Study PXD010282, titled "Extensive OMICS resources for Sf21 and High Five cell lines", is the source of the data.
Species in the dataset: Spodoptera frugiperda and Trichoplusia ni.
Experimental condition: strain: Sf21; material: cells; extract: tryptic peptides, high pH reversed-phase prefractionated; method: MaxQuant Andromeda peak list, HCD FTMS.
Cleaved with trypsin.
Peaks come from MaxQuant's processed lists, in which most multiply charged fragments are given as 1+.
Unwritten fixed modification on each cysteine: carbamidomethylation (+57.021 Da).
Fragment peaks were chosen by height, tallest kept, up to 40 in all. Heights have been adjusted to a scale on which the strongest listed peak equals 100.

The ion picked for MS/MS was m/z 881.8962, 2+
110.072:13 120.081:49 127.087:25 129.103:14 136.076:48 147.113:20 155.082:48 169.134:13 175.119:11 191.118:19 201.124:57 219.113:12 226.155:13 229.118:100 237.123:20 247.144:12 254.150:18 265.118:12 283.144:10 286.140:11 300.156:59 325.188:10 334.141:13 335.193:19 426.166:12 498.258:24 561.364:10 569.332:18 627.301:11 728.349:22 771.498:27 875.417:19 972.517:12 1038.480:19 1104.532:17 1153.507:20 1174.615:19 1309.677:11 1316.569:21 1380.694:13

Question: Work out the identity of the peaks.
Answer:
y1 +K 147.113
y3 +ST 335.193
y4 +Y 498.258
y5 +E 627.301
y6 +T 728.349
y7 +F 875.417
y8 +Y 1038.480
y9 +D 1153.507
y10 +Y 1316.569
b2 +VE 229.118
b3 +A 300.156
y1-H2O 129.103
a2 201.124
int. AF-CO 191.118
int. AF 219.113
int. FYD 426.166
immonium F 120.081
immonium Y 136.076

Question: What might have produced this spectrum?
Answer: VEAFYDYFTEYSTK
Est. probability: 99%

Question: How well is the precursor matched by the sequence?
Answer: The m/z calculates to 881.8960, so the error is +0.3 ppm.

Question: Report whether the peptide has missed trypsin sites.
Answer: It has none.

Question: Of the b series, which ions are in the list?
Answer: b2 and b3.